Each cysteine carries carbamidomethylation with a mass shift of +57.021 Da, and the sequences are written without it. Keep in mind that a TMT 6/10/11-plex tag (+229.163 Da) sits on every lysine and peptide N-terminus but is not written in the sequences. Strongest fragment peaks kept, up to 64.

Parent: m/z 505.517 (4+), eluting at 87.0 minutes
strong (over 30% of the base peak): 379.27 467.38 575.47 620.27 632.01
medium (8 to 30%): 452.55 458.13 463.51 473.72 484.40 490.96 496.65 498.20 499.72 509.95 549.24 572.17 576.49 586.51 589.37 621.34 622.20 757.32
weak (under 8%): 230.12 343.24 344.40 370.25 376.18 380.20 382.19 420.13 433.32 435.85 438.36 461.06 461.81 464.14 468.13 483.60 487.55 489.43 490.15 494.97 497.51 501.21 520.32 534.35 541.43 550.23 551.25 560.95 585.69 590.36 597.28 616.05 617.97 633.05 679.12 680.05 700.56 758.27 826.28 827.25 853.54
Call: KTTNDMIHAENMR
Estimated probability: 99%
Formula: C78[13C]8H145N23[15N]2O26S2 | Bond coverage: 8 of 12 | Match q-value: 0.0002 | Protein: Moesin (Msn, O35763) | Position in protein: 538-550 | Order not fixed by the main ion series: K1-N4, M12-R13
Interpreted peaks:
m/z 379.27: y6++
m/z 420.13: y3+
m/z 435.85: y7++
m/z 452.55: b4++
m/z 467.38: b8+++
m/z 490.96: b9+++
m/z 509.95: b5++
m/z 549.24: y4+
m/z 550.23: y4+ iso1
m/z 572.17: b11+++
m/z 575.47: b6++
m/z 620.27: y5+
m/z 621.34: y5+ iso1
m/z 632.01: b7++
m/z 757.32: y6+
m/z 758.27: y6+ iso1

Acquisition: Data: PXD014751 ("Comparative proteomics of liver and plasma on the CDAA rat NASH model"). Organism: Rattus norvegicus. The sample: strain: Han Wistar (RjHan:WI); time: 12 weeks on diet; diet: CDAA and CSAA animals mixed in one TMT plex. The protein sample was treated with trypsin for digestion. MS2 spectra: CID, acquired on Orbitrap Fusion Lumos. The fragment scans are low resolution (about ±0.5 m/z).